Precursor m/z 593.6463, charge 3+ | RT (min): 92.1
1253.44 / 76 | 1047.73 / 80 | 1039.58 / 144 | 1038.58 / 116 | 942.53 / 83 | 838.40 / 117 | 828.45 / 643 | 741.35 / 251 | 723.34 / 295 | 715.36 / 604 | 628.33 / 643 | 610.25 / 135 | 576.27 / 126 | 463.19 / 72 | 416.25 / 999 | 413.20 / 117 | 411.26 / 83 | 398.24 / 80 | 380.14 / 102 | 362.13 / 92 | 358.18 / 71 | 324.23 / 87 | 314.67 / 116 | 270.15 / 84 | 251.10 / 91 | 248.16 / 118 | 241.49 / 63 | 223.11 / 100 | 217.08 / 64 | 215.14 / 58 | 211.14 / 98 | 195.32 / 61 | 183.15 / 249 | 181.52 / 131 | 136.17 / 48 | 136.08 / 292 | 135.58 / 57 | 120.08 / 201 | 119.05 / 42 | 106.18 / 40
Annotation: 120.08: Imm-F; 136.08: Imm-Y; 183.15: internal-PI-CO; 211.14: internal-PI; 215.14: internal-IT; 217.08: internal-SE; 223.11: a2; 248.16: y2; 251.10: b2; 270.15: internal-PAT; 314.67: y6^2; 358.18: y7^2; 362.13: b3-H2O; 380.14: b3; 398.24: y4-H2O; 413.20: internal-LSPD; 416.25: y4; 576.27: b5-H2O; 628.33: y6; 715.36: y7; 723.34: b6-H2O; 741.35: b6; 828.45: y8; 838.40: b7; 1038.58: y10; 1039.58: y10 13C
What it could be: {"YSEITFPILSPDPATK": "99%"}
Mods: none
Monoisotopic mass: 1777.9138 Da
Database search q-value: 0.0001
Protein match: Cytochrome f (petA, P00155)
Residues: 158-173

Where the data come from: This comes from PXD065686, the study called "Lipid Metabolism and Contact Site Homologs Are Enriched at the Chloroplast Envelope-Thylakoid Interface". The sample was sourced from Lathyrus oleraceus. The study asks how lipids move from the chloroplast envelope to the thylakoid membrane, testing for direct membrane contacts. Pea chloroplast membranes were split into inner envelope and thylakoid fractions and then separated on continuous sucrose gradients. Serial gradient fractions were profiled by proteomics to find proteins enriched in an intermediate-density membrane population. Sample conditions: material: chloroplast membrane fraction; extract: sucrose gradient membrane fraction, in-gel tryptic digest. Enzyme used for proteolysis: trypsin. Run on Orbitrap Eclipse.